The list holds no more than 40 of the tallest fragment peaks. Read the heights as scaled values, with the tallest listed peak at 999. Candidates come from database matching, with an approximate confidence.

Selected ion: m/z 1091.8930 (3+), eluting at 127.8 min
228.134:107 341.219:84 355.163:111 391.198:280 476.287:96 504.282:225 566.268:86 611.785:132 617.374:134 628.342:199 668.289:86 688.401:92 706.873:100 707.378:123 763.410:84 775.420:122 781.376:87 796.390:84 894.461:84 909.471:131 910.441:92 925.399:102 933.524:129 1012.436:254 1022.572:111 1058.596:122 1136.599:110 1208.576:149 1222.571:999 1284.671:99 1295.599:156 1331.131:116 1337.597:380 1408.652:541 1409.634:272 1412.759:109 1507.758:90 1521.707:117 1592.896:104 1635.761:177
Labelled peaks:
566.268: y4+
925.399: y7+
1012.436: y8+
1222.571: y10+
611.785: y10++
1337.597: y11+
1408.652: y12+
1521.707: y13+
1635.761: y14+
391.198: b3+
504.282: b4+
617.374: b5+
1058.596: b9+
1284.671: b11+
1412.759: b12+
706.873: b12++
763.410: b13++
933.524: b16++
476.287: a4+
228.134: int NI
341.219: int NIL
355.163: int PEQ
668.289: int PDTPEQ
707.378: b12++ isotope
Putative peptide: IYNILKPDTPEQIINLADPLSTEENYNR (confident)
Modified residues: none
Elemental formula: C145H229N37O49
Precursor error: +0.2 ppm
Intensity explained: 70%

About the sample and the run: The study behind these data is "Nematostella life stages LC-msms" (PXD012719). This sample is of Nematostella vectensis origin. Cleavage enzyme: trypsin. Measured on Q Exactive (HCD).